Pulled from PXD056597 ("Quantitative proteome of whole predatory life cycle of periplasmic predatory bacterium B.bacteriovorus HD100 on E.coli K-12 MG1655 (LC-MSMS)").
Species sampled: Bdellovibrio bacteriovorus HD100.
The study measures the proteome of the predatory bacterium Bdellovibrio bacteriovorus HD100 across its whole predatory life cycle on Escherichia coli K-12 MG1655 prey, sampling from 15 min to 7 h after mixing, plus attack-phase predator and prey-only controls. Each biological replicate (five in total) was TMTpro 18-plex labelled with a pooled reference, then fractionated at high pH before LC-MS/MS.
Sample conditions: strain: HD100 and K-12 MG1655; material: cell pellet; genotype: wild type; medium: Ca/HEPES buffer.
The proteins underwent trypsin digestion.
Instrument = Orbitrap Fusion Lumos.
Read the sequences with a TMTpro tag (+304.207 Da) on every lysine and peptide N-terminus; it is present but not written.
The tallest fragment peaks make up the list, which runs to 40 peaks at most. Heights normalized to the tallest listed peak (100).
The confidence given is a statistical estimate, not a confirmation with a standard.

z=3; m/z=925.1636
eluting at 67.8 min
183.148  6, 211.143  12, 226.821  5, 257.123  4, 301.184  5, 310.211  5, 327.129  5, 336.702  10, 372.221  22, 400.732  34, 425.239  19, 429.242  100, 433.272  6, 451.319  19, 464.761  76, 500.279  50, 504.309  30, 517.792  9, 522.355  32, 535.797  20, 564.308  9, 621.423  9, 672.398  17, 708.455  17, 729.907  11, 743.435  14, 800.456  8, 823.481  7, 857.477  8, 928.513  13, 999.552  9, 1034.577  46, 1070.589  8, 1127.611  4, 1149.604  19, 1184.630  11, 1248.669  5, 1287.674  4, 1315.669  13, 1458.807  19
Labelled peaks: y1 451.319, y2 522.355, y3 621.423, y4 708.455, y5 823.481, y7 1034.577, y7^2 517.792, y8 1149.604, y9 1248.669, y11 1458.807, y11^2 729.907, b2 433.272, b3 504.309, b5 672.398, b6 743.435, b7 800.456, b8 857.477, b9 928.513, b10 999.552, b11 1070.589, b12 1127.611, b13 1184.630, b14 1315.669, a14 1287.674, internal PL-CO 183.148, internal PL 211.143, internal AAGG 257.123, internal PLV 310.211, internal DPN 327.129, internal PLVD 425.239
Best candidate: GAAPAAGGAAAGGMPLVDPNDSVAK [confident, 99%]
Chemical formula: C107[13C]14H199N29[15N]4O38S
Calculated mass: 2772.4726 Da
Bond coverage: 20 of 24
From protein: High-potential iron-sulfur protein (Bd1802, Q6MM43)
Location: 39-63
Precursor neutral mass: 2772.469 Da